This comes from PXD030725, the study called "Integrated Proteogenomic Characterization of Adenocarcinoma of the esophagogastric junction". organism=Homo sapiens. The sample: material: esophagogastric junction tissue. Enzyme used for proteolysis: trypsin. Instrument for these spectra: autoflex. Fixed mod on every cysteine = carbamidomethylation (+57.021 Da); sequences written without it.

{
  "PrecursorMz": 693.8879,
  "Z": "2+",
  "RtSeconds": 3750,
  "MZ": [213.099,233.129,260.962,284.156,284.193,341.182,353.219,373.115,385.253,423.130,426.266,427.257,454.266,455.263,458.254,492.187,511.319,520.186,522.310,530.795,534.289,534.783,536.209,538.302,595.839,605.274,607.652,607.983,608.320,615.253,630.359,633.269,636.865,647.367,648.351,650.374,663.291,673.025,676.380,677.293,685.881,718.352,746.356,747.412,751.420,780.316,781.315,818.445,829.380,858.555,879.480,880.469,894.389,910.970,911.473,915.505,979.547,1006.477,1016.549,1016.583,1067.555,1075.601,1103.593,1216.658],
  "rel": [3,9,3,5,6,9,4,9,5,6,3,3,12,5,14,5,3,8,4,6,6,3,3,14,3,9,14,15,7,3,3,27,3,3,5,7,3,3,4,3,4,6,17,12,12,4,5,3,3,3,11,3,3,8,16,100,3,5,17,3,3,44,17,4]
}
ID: GILSTPAVSCIIR
ID confidence: 99%
Elemental formula: C60H107N17O18S
Monoisotopic mass: 1385.7701 Da
Matched intensity: 34%
Backbone bonds with an ion: 7 of 12
Precursor neutral mass: 1385.761 Da
Residues the ladder does not order: G1-I2, S9-R13
Ions assigned: 284.193: b3, 353.219: b4-H2O, 454.266: b5-H2O, 458.254: y8++, 648.351: y5, 747.412: y6, 818.445: y7, 915.505: y8, 1016.549: y9, 1103.593: y10, 1216.658: y11